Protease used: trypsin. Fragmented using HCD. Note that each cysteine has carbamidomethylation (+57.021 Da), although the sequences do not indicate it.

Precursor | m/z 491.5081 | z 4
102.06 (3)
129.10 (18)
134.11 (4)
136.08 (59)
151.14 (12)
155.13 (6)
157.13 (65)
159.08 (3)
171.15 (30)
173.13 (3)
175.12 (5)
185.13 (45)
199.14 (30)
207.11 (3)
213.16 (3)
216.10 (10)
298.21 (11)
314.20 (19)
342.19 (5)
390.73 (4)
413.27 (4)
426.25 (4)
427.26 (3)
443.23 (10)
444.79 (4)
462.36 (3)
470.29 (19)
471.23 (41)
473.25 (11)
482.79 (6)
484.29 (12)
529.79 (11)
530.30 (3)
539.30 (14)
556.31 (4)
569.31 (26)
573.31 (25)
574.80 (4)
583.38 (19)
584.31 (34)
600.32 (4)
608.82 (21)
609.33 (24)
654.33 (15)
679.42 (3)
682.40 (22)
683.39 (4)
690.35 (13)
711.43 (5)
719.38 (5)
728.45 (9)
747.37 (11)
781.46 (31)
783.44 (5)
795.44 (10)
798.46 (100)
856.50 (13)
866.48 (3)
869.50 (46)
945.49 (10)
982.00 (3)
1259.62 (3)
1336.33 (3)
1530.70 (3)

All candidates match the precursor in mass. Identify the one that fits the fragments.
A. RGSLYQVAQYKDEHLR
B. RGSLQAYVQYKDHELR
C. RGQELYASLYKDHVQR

C
How many b and y ions match? 1 for A, 1 for B and 13 for C.

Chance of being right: 0.99
Ions assigned: y_1 at 175.12 | y_4 at 539.30 | y_5 at 654.33 | y_7 at 945.49 | y_7++ at 473.25 | y_8++ at 529.79 | y_9++ at 573.31 | y_10++ at 608.82 | y_11++ at 690.35 | b_3 at 342.19 | b_4 at 471.23 | b_5 at 584.31 | b_6 at 747.37 | y_10-NH3++ at 600.32 | a_4 at 443.23 | a_6 at 719.38 | E immonium at 102.06 | Y immonium at 136.08 | y_10++ isotope at 609.33